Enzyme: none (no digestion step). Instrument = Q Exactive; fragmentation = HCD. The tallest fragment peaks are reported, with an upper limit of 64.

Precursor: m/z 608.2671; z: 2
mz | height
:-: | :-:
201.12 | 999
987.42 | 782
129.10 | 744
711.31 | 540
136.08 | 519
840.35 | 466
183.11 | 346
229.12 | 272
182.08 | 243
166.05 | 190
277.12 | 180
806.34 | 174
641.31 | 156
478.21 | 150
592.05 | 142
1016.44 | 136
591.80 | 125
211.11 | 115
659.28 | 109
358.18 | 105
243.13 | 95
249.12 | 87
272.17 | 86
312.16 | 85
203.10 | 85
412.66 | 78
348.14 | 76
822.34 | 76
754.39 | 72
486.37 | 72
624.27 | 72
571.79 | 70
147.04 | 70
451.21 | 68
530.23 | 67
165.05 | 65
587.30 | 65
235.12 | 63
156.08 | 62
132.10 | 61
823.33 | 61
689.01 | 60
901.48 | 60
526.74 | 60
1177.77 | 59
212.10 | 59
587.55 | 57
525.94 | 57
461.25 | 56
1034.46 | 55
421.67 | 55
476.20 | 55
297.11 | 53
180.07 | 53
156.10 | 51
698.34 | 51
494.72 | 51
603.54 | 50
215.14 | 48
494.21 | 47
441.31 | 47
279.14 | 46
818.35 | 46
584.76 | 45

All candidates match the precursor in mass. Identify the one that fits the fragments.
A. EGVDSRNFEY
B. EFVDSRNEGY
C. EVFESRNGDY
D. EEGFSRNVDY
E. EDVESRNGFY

EVFESRNGDY (C).

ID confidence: 0.99
Labelled peaks: imm(Y) at 136.08, y1 at 182.08, a2 at 201.12, b2-H2O at 211.11, b2 at 229.12, internal FE-CO at 249.12, internal FE at 277.12, y2 at 297.11, b3-H2O at 358.18, b8-H2O++ at 451.21, y8++ at 494.21, y5 at 624.27, y6 at 711.31, y7-H2O at 822.34, y7 at 840.35, y8 at 987.42, b9-H2O at 1016.44, b9 at 1034.46